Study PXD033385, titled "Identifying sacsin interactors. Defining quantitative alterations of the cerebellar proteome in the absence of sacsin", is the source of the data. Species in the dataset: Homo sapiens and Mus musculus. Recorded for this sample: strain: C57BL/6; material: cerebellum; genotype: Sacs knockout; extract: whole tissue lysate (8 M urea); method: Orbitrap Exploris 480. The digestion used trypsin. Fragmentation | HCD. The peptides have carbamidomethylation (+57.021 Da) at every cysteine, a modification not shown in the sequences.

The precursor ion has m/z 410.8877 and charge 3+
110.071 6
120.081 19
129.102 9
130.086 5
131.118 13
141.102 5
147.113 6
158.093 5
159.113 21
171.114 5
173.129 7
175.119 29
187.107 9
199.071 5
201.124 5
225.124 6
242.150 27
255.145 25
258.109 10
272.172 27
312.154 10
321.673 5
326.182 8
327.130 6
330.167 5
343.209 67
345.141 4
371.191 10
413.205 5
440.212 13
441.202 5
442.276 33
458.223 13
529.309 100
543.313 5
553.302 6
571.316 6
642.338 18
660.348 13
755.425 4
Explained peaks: 175.119 [y1+], 272.172 [y2+], 343.209 [y3+], 442.276 [y4+], 529.309 [y5+], 660.348 [y6+], 242.150 [b2+], 371.191 [b3+], 458.223 [b4+], 158.093 [y1-NH3+], 255.145 [y2-NH3+], 326.182 [y3-NH3+], 642.338 [y6-H2O+], 321.673 [y6-H2O++], 755.425 [y7-H2O+], 225.124 [b2-NH3+], 440.212 [b4-H2O+], 441.202 [b4-NH3+], 553.302 [b5-H2O+], 159.113 [int(SV-CO)], 171.114 [int(VA)], 173.129 [int(SL-CO)], 187.107 [int(SV)], 201.124 [int(SL)], 258.109 [int(QE)], 312.154 [int(ESL-H2O)], 327.130 [int(QES-H2O)], 330.167 [int(ESL)], 345.141 [int(QES)]
First choice: LQESLMSVAPR [99%]
Modifications: none; Formula: C52H91N15O17S; Precursor error: -2.1 ppm; Matched intensity: 86%; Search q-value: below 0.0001; Protein match: 4-aminobutyrate aminotransferase, mitochondrial (Abat, P61922); Protein's organism: Mus musculus; Stretches of unproven order: L1-Q2